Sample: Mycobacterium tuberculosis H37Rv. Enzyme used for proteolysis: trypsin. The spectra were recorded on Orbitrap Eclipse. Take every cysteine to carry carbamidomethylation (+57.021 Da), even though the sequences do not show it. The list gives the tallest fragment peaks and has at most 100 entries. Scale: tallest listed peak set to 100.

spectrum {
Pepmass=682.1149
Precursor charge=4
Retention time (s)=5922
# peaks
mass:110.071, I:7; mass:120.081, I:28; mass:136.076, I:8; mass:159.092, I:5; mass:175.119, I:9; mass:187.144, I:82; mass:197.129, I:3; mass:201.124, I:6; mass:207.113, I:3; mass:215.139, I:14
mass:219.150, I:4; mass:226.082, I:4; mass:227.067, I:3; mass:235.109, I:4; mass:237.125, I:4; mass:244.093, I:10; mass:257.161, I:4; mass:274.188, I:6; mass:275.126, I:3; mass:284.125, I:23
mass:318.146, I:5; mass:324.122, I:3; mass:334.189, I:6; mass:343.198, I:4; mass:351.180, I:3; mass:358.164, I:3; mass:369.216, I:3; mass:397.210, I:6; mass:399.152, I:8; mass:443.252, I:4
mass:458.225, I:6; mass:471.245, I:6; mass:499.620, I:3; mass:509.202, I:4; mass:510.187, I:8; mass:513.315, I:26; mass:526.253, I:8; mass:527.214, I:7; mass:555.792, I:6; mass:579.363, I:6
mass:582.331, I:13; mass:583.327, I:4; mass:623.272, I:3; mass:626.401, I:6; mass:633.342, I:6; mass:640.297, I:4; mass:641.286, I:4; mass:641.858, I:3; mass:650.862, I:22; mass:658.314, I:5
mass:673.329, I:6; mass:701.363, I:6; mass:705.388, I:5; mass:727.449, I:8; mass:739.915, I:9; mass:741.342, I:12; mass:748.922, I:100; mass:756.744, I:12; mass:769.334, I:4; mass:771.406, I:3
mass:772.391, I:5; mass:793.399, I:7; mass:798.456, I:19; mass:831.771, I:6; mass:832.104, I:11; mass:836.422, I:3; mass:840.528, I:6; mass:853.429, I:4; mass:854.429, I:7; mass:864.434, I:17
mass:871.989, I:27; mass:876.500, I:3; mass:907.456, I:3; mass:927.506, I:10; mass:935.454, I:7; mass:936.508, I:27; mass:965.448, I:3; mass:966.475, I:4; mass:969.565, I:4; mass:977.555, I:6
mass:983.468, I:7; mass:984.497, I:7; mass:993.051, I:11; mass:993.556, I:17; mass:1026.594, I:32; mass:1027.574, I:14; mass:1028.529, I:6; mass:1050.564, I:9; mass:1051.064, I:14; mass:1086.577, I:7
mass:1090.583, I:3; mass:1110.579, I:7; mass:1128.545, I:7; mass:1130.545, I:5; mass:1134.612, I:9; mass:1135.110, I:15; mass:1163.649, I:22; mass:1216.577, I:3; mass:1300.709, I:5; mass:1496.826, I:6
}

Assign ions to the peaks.
y1: 175.119
y4: 513.315
y4^2: 257.161
y5: 626.401
y6: 727.449
y7: 840.528
y8: 969.565
y9: 1026.594
y10: 1163.649
y10^2: 582.331
y11: 1300.709
y11^2: 650.862
y13: 1496.826
y13^2: 748.922
y13^3: 499.620
y14^2: 798.456
y15^2: 871.989
y16^2: 936.508
y17^2: 993.051
y18^2: 1050.564
y20^2: 1134.612
y20^3: 756.744
b2: 215.139
b3: 343.198
b4: 458.225
b7: 741.342
b8: 854.429
b9: 983.468
b10: 1130.545
y11-H2O^2: 641.858
y13-H2O^2: 739.915
y16-H2O^2: 927.506
b2-H2O: 197.129
b8-H2O: 836.422
a2: 187.144
internal QD: 244.093
internal HH: 275.126
internal DPA: 284.125
internal PVH: 334.189
internal DIE: 358.164
internal PADI: 397.210
internal DPAD: 399.152
internal PVHH: 471.245
internal PADIE: 526.253
H immonium: 110.071
F immonium: 120.081
y17^2 isotope: 993.556
y18^2 isotope: 1051.064
y20^2 isotope: 1135.110

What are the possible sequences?
TIQDPADIEFVPVHHGELTLPQIR
Match confidence: near certain